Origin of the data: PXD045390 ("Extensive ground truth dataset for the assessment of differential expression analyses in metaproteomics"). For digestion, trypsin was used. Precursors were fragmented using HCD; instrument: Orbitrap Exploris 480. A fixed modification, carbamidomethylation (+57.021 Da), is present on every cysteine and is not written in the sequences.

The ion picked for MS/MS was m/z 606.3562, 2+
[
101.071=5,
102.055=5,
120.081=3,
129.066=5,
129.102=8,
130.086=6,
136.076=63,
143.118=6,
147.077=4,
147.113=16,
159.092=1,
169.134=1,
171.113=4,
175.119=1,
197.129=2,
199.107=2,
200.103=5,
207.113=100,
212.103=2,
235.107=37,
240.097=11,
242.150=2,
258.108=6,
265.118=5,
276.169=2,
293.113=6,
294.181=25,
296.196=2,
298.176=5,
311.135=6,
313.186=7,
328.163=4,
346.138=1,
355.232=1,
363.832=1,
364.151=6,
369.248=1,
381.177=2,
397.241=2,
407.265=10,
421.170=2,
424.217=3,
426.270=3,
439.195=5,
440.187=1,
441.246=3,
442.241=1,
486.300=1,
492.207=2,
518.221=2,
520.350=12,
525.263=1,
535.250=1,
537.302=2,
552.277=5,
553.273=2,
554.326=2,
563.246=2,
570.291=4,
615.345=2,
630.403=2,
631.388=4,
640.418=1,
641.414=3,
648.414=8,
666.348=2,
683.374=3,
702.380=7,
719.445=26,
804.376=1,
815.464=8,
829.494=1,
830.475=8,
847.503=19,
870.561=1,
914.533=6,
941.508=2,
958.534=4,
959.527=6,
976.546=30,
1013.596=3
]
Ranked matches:
- TPVVLSETPLR | 0.90
Modified residues: none; Chemical formula: C54H94N14O17; Monoisotopic mass: 1210.6921 Da; Matched intensity: 8%; Cleavages seen: 7 of 10; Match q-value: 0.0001; Neutral mass: 1210.698 Da; Stretches of unproven order: T1-P2, T8-L10
Matched peaks: 102.055 is immonium E, 171.113 is a2, 175.119 is y1, 199.107 is b2, 298.176 is b3, 369.248 is a4, 397.241 is b4, 486.300 is y4, 615.345 is y5, 702.380 is y6, 815.464 is y7, 914.533 is y8, 1013.596 is y9
Further peaks fit a co-eluting peptide: AYEQAQLIFK, charge 2, m/z 605.83; its peaks: 147.113 is y1, 235.107 is b2, 294.181 is y2, 364.151 is b3, 407.265 is y3, 492.207 is b4, 520.350 is y4, 563.246 is b5, 719.445 is y6, 847.503 is y7, 976.546 is y8